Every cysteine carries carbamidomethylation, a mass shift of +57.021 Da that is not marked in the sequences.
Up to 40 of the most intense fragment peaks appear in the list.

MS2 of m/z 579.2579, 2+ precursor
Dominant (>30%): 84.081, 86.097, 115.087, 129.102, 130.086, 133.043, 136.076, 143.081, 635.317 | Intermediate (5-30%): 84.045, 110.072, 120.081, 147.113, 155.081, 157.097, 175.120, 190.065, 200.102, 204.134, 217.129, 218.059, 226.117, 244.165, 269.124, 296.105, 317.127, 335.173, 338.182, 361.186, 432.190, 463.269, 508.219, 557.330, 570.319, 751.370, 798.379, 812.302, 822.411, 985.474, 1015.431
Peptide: (carb)-VGCYGDKMGK
ID confidence: 99%
Calculated mass: 1156.5005 Da; Precursor mass error: +0.6 ppm; Matched intensity: 66%; From protein: Versican core protein (VCAN, P13611); Protein positions: 215-224; Protein's organism: Homo sapiens
Identified fragments:
| m/z | ion |
|---|---|
| 147.113 | y1 |
| 204.134 | y2 |
| 335.173 | y3 |
| 463.269 | y4 |
| 635.317 | y6 |
| 798.379 | y7 |
| 1015.431 | y9 |
| 508.219 | y9++ |
| 143.081 | b1 |
| 200.102 | b2 |
| 129.102 | y1-H2O |
| 130.086 | y1-NH3 |
| 115.087 | a1 |
| 190.065 | internal GC-CO |
| 218.059 | internal GC |
| 432.190 | internal GDKM |
| 84.081 | immonium K-NH3 |
| 133.043 | immonium C(cam) |
| 136.076 | immonium Y |

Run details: The sample material stems from Homo sapiens. Enzyme used for proteolysis: trypsin. Fragmentation = HCD.